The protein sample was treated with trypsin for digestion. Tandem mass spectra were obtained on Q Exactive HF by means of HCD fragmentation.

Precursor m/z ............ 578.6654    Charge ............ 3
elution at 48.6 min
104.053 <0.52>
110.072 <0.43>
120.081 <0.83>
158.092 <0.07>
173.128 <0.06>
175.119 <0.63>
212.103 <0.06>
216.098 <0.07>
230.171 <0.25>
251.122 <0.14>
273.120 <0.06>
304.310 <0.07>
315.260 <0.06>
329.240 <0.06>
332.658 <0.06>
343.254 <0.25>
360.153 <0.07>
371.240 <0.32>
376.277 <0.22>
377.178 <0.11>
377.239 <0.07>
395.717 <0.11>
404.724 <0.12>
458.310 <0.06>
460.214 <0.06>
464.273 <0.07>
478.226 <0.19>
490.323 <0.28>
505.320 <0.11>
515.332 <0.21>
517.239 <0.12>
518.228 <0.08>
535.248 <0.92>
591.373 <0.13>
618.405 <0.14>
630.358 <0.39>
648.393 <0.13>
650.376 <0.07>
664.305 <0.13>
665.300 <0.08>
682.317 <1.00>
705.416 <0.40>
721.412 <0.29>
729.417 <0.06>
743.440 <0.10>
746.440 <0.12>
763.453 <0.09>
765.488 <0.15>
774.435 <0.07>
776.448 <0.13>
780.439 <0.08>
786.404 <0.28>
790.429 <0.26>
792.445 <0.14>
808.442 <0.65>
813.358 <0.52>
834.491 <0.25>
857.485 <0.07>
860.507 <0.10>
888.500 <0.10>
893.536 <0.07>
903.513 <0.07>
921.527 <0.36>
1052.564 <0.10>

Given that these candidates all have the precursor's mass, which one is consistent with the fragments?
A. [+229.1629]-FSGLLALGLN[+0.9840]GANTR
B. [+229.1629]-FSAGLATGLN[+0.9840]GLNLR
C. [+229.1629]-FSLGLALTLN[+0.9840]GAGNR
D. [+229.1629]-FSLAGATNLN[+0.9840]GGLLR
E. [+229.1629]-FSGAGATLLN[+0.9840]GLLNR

Best fit: D
The counts of b and y ions that match are 3 for A, 7 for B, 3 for C, 11 for D and 4 for E.

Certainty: high
Annotation:
120.081: imm(F)
158.092: y1-NH3
175.119: y1
230.171: cleaved tag
377.239: b1
458.310: y4
464.273: b2
515.332: y5
630.358: y6
648.393: b4
705.416: b5
743.440: y7
776.448: b6
857.485: y8